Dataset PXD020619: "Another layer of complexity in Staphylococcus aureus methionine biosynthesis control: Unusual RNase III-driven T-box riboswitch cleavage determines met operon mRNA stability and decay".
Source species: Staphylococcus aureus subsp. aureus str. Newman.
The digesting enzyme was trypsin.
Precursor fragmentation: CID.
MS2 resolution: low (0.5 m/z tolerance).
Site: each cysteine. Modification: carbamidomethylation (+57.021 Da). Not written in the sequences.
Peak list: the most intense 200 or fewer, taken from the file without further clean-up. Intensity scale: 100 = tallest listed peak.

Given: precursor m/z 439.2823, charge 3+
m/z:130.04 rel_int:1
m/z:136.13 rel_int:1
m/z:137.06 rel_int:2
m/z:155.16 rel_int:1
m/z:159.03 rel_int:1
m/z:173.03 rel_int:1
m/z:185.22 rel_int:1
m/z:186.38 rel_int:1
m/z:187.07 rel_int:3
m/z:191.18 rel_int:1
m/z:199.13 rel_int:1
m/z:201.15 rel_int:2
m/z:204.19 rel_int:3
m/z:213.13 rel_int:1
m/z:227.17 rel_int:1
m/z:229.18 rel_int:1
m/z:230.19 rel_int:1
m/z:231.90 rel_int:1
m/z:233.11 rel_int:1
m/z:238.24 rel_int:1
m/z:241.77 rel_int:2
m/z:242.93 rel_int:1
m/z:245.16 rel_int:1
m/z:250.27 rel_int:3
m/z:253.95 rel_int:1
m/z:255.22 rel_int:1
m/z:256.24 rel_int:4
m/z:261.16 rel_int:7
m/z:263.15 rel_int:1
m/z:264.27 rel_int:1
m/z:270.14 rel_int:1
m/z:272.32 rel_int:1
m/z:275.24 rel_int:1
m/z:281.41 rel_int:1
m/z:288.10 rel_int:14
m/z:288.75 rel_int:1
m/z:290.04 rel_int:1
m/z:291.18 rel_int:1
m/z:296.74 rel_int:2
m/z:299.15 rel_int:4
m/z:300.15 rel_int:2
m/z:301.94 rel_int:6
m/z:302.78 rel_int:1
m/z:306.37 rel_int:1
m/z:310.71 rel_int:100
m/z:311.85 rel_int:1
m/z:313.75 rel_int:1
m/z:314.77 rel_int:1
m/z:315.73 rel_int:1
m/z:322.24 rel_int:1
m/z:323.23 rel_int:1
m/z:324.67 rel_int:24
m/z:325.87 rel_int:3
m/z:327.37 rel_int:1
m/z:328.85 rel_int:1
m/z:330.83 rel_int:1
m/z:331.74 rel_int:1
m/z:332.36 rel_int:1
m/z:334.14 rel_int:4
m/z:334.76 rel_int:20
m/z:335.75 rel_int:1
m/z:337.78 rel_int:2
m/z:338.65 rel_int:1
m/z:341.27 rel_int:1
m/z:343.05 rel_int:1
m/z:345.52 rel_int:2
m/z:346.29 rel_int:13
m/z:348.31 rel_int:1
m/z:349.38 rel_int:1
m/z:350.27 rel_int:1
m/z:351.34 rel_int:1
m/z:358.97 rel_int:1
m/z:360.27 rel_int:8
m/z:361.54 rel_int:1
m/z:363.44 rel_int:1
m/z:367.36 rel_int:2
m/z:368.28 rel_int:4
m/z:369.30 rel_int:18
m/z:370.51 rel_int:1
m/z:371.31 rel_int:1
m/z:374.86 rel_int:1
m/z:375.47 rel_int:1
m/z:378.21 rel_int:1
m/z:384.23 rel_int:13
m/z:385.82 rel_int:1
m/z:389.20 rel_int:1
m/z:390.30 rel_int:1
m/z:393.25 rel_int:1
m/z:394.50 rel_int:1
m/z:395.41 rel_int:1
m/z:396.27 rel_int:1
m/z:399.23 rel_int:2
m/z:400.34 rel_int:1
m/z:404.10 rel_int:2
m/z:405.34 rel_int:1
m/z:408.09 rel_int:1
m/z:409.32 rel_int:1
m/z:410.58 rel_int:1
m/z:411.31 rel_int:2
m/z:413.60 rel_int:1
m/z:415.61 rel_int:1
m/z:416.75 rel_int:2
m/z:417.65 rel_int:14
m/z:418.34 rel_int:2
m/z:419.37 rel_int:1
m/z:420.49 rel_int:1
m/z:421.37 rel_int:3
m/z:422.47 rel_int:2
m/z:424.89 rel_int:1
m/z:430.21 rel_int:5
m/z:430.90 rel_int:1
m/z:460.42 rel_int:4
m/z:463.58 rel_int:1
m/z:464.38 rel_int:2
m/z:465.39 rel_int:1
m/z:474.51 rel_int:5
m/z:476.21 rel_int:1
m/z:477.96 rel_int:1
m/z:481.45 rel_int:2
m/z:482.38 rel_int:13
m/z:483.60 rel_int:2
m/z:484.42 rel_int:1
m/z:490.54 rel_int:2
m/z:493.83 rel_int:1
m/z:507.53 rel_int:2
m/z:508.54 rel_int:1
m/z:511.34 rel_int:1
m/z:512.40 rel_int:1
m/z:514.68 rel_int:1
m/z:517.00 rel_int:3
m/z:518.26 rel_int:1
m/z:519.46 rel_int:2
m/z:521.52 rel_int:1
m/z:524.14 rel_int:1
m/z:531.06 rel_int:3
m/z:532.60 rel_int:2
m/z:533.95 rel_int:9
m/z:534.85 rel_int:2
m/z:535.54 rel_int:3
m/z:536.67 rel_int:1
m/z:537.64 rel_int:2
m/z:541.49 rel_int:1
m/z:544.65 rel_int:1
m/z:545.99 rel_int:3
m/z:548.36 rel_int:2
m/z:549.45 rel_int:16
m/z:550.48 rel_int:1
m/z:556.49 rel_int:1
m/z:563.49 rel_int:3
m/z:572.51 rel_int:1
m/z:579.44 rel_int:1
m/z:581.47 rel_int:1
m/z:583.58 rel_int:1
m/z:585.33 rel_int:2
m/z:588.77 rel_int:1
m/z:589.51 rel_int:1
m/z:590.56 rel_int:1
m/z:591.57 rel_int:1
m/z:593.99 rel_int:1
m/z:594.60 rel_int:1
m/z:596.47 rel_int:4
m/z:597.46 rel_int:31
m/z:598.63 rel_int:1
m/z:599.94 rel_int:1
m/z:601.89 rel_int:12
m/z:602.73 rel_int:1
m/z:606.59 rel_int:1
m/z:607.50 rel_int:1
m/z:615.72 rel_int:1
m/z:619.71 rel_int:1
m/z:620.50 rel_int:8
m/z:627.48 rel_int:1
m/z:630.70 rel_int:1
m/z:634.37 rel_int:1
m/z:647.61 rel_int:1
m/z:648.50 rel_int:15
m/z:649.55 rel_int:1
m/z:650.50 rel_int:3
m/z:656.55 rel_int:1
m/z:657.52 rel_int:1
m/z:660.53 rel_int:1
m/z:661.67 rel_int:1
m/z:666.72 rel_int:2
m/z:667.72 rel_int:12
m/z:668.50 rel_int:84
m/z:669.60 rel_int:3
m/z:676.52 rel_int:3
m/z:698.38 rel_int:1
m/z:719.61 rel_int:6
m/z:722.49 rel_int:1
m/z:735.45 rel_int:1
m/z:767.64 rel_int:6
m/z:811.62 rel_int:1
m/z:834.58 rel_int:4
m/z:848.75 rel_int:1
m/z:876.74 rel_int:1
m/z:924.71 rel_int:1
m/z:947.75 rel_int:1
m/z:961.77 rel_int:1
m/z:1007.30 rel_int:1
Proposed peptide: LK(+8.01)WLVADLLTK(+8.01) (99%)
Molecular formula: C51[13C]12H106N10[15N]4O15
Precursor mass error: +0.4 ppm
Backbone bonds with an ion: 8 of 10
Protein: Protein/nucleic acid deglycase HchA (hchA, A6QEK3)
Precursor neutral mass: 1314.825 Da
Order taken from the database: W3-L4, T10-K11
Annotation: 256.24 (y(2)+ +TK(+8.01)); 369.30 (y(3)+ +L); 482.38 (y(4)+ +L); 597.46 (y(5)+ +D); 668.50 (y(6)+ +A); 334.76 (y(6)++); 767.64 (y(7)+ +V); 384.23 (y(7)++); 533.95 (y(9)++ +WL); 601.89 (y(10)++ +K(+8.01)); 250.27 (b(2)+ +LK(+8.01)); 549.45 (b(4)+ +WL); 648.50 (b(5)+ +V); 324.67 (b(5)++); 719.61 (b(6)+ +A); 360.27 (b(6)++); 834.58 (b(7)+ +D); 417.65 (b(7)++); 474.51 (b(8)++ +L); 531.06 (b(9)++ +L); 464.38 (y(4)-H2O+); 650.50 (y(6)-H2O+); 620.50 (a(5)+); 465.39 (y(4)-H2O+ isotope); 550.48 (b(4)+ isotope); 598.63 (y(5)+ isotope); 649.55 (b(5)+ isotope); 669.60 (y(6)+ isotope)